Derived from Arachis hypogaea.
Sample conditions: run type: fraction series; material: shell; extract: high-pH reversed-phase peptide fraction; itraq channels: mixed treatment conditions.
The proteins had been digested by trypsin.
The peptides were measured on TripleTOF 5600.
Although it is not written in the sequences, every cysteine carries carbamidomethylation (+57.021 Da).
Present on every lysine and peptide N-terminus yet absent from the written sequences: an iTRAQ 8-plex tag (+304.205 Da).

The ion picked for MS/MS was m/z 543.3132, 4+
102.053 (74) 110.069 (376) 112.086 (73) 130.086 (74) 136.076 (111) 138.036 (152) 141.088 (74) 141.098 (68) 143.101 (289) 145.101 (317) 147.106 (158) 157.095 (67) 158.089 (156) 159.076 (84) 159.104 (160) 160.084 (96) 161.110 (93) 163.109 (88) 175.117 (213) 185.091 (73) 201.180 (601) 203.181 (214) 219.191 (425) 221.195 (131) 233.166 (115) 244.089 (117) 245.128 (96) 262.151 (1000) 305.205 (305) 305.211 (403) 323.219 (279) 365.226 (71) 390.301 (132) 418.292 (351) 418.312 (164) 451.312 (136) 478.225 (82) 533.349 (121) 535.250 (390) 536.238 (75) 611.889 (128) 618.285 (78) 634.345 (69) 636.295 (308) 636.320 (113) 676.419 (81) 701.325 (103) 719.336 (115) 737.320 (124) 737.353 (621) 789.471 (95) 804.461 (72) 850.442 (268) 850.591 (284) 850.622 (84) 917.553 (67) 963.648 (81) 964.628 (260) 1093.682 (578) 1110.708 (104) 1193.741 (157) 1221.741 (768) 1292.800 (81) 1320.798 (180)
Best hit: IKNEQVLTTGTDSR, near certain
PTMs: only the fixed ones | Chemical formula: C78[13C]14H160N26[15N]2O31 | Calculated mass: 2169.2215 Da | Intensity explained: 50% | Cleavages seen: 12 of 13 | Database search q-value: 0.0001 | Protein's organism: Arachis hypogaea | Measured neutral mass: 2169.224 Da | Stretches of unproven order: T11-D12
Matched peaks:
- Imm-R-NH3, 112.086
- TG internal, 159.076
- y_1, 175.117
- y_2-NH3, 245.128
- y_2, 262.151
- cleaved tag, 305.211
- a_1, 390.301
- b_1, 418.292
- y_4, 478.225
- y_5, 535.250
- y_6-H2O, 618.285
- y_6, 636.295
- y_7-H2O, 719.336
- y_7, 737.353
- y_8, 850.442
- b_2, 850.591
- b_3, 964.628
- b_4, 1093.682
- a_5, 1193.741
- b_5, 1221.741
- b_6, 1320.798